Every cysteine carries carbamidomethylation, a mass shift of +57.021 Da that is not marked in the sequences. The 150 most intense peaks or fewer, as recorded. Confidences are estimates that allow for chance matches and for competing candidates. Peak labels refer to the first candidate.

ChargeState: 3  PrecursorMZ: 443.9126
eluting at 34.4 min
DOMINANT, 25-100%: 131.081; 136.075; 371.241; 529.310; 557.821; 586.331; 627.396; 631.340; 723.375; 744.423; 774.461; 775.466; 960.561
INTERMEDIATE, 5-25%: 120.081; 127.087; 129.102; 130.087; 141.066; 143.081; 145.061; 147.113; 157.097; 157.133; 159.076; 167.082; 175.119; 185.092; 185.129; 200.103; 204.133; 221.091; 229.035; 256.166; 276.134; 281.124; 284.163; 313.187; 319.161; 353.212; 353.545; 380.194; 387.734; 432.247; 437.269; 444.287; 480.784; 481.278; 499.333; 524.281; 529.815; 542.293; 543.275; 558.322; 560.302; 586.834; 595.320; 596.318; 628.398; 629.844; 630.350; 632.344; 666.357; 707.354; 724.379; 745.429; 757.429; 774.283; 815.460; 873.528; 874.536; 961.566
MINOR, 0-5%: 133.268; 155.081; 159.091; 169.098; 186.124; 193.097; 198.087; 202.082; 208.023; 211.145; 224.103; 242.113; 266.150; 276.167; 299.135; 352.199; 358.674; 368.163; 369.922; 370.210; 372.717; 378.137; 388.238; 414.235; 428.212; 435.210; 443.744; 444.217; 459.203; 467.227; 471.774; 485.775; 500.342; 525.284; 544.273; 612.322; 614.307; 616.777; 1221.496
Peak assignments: y6 774.461, y9 2+ 529.310, y11 2+ 586.331, a2 131.081, y10 2+ 557.821, y8 960.561, y3 371.241, y5 627.396, y6 iso1 775.466, y7 873.528, y12 2+ 629.844, b2 159.076, y4 499.333, y8 2+ 480.784, y11 2+ iso1 586.834, y9 2+ iso1 529.815, y1 175.119, y10 2+ iso1 558.322, y12 2+ iso1 630.350, immonium F 120.081, y8 iso1 961.566, y7 2+ 437.269, y6-NH3 757.429, int. PS-H2O 167.082, y6 2+ 387.734, int. PS 185.092, y7 iso1 874.536, int. SG 145.061, b2-H2O 141.066, int. PS-CO 157.097, y5 iso1 628.398, int. FQ 276.134, int. GP-CO 127.087, y3 2+ 186.124, int. GPS 242.113, int. SGG 202.082, y6 2+ iso1 388.238, int. GPS-H2O 224.103, int. SGGP 299.135, b3-H2O 198.087, y8-H2O 2+ 471.774, int. GP 155.081
Putative IDs: {"ASGGPSVFQKPVR": "99%"}
Modifications: none
Calculated monoisotopic mass: 1328.7201 Da
Precursor error: -3.1 ppm
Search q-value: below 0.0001
Taxon: Homo sapiens
Observed mass: 1328.716 Da
Order taken from the database: P11-V12

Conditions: Derived from Homo sapiens. Digestion was done with trypsin. Which instrument and fragmentation? Orbitrap Eclipse and HCD.